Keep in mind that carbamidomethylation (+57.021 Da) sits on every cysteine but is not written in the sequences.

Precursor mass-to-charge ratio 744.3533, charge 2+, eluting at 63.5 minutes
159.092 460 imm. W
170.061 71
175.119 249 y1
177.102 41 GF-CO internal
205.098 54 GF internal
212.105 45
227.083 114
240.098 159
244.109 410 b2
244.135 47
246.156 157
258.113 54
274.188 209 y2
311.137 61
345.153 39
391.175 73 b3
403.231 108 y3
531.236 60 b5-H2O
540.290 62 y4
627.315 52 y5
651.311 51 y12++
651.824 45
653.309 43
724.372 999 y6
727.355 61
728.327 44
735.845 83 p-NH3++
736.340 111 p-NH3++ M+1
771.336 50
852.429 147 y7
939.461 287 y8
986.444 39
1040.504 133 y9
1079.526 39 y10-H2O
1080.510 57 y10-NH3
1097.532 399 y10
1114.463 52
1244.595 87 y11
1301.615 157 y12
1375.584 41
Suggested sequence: WGFGTSQPSHEVR (secure)
Modifications: none; Monoisotopic mass: 1486.6953 Da; Backbone bonds with an ion: 12 of 12

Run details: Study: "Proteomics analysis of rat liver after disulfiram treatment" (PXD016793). The specimen is from Rattus norvegicus. Liver homogenized in sodium deoxycholate buffer, reduced/alkylated (TCEP, chloroacetamide), trypsin digested, SDB-RPS StageTip cleanup; nanoLC C18 120 min gradient, Q Exactive HF-X DDA top20 HCD positive mode; MaxQuant LFQ. The sample: strain: Sprague-Dawley; material: liver; treatment: disulfiram; dose: 100 mg/kg body weight; medium: standard diet; time: 12 weeks. The digesting enzyme was trypsin. Which fragmentation method? HCD.